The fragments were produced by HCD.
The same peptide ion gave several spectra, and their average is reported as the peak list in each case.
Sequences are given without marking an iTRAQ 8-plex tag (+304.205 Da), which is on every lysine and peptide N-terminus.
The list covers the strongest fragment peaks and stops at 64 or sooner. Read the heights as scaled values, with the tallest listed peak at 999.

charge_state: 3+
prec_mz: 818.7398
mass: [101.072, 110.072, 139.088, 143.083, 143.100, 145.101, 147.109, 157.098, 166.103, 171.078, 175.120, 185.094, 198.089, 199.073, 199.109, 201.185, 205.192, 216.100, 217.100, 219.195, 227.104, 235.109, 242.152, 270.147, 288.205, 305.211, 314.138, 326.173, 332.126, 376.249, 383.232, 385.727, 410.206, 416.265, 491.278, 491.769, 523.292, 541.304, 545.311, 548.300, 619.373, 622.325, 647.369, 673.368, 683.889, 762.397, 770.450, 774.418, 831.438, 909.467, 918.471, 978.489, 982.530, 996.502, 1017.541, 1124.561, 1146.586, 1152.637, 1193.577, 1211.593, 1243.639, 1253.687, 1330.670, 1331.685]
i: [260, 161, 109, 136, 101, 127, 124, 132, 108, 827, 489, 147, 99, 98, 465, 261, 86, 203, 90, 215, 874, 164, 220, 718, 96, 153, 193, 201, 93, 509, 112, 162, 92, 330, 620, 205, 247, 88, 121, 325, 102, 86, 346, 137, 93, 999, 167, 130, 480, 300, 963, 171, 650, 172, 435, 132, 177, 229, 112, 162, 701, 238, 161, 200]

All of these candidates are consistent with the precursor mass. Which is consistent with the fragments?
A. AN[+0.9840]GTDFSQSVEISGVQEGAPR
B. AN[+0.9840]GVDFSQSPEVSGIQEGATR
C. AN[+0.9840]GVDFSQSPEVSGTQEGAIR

Answer: C (AN[+0.9840]GVDFSQSPEVSGTQEGAIR). Matched b and y fragment ions: 4 for A, 18 for B and 22 for C.

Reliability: near certain, 99%
Marked peaks: immonium Q at 101.072, internal-GV at 157.098, y1 at 175.120, internal-SP at 185.094, internal-SQ-H2O at 198.089, internal-PE-CO at 199.109, internal-SQ at 216.100, internal-FS-H2O at 217.100, internal-PE at 227.104, internal-FS at 235.109, internal-GAI at 242.152, y2 at 288.205, whole tag at 305.211, internal-SPE at 314.138, internal-PEV at 326.173, b1 at 376.249, y4 at 416.265, b2 at 491.278, y5 at 545.311, b3 at 548.300, a4 at 619.373, y12 2+ at 622.325, b4 at 647.369, y6 at 673.368, b5 at 762.397, y7 at 774.418, y8 at 831.438, b6 at 909.467, y9 at 918.471, b7-H2O at 978.489, b7 at 996.502, y10 at 1017.541, b8 at 1124.561, y11 at 1146.586, b9-H2O at 1193.577, b9 at 1211.593, y12 at 1243.639, y13 at 1330.670, y13 isotope at 1331.685